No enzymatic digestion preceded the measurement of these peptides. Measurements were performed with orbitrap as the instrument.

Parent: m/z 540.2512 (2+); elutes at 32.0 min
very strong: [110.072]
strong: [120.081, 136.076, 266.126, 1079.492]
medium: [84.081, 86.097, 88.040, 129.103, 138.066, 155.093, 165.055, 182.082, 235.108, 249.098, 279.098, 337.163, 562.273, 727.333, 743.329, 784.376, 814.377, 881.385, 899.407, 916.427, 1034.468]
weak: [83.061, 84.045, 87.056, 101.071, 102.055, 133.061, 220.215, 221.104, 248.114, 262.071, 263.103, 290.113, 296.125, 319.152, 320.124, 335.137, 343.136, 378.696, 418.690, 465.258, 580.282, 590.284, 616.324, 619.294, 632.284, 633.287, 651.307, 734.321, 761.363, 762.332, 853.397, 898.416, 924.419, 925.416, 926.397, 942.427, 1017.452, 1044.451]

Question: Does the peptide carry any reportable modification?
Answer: No, nothing to report.

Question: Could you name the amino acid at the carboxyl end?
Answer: Y, that is, tyrosine.

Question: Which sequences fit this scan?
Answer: HQAKDFGNY
Est. probability: 99%

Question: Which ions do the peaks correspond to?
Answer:
84.045,immonium Q-17
84.081,immonium K-17
87.056,immonium N
88.040,immonium D
101.071,immonium Q
110.072,immonium H
120.081,immonium F
136.076,immonium Y
182.082,y1
235.108,DF-28 internal
248.114,b2-18
249.098,b2-17
263.103,DF internal
266.126,b2
279.098,y2-17
296.125,y2
319.152,b3-18
320.124,DFG internal
335.137,y3-18
337.163,b3
465.258,b4
562.273,b5-18
580.282,b5
784.376,b7
814.377,y7
881.385,b8-17
898.416,b8
924.419,y8-18
925.416,y8-17
942.427,y8
1079.492,prec